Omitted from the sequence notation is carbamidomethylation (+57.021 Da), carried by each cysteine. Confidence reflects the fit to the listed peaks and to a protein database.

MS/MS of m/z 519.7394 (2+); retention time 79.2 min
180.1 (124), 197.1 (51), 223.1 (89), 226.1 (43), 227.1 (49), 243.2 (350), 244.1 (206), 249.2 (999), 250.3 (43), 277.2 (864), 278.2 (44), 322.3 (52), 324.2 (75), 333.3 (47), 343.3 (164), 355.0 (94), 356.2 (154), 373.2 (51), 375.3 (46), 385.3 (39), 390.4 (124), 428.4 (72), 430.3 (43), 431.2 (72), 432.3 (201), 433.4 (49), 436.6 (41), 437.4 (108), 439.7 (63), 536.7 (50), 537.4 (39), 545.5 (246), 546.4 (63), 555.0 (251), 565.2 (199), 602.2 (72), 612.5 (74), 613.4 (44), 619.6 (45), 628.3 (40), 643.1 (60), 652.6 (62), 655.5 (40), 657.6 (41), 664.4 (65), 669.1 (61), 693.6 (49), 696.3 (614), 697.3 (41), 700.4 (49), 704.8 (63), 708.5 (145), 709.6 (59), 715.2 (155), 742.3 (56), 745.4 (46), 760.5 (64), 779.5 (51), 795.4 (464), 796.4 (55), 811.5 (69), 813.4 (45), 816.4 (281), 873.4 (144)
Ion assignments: 226.1: b2-H2O+, 227.1: b2-NH3+, 244.1: b2+, 322.3: y2+, 343.3: b3+, 432.3: y3-H2O+, 433.4: y3-H2O+ iso1, 565.2: y4+, 696.3: y5+, 697.3: y5+ iso1, 700.4: b6-NH3+, 795.4: y6+, 796.4: y6+ iso1
Candidate peptides:
1. DQVMDQFR - very likely, 95%
Monoisotopic mass: 1037.4600 Da
Mass error: +4.1 ppm
Bonds covered: 4 of 7
Taxon: Bdellovibrio bacteriovorus
Stretches of unproven order: D1-Q2, D5-Q6, F7-R8

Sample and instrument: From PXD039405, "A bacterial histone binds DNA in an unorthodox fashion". The sample: organism: Bdellovibrio bacteriovorus; material: cells; extract: sucrose gradient top fraction (soluble cytosolic proteins); method: LTQ Orbitrap Velos, CID, 120 min stepped gradient. Protein cleavage by trypsin. Fragmentation | CID. Expect fragment mass errors of up to 0.5 m/z.